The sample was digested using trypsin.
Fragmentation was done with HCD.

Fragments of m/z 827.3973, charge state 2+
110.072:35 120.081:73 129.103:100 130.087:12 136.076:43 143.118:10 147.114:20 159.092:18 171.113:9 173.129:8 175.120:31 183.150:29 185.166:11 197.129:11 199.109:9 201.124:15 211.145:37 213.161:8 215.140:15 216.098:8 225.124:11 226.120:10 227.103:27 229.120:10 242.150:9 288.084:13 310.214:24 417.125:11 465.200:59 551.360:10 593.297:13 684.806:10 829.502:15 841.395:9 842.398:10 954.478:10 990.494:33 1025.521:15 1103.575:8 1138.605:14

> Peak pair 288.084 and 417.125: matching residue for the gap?
Gap 129.041: glutamate (E), residue mass 129.043.

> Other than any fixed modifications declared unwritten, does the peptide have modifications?
The answer is no.

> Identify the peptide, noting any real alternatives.
1. DGDEVLALTESTFEK (99%)

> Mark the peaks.
immonium F = 120.081, y1-H2O = 129.103, y1-NH3 = 130.087, y1 = 147.114, b3 = 288.084, b4 = 417.125, int(ESTF) = 465.200, y5-H2O = 593.297, y7 = 841.395, y7 isotope = 842.398, y8 = 954.478, y9 = 1025.521, y10 = 1138.605

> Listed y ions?
y1, y7, y8, y9 and y10.

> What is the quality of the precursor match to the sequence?
The error is +1.2 ppm relative to the theoretical m/z of 827.3963.

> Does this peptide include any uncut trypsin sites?
No site was missed.

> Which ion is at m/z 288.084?
For m/z 288.084, the assignment is b3: the first 3 residues (DGD), charge 1+.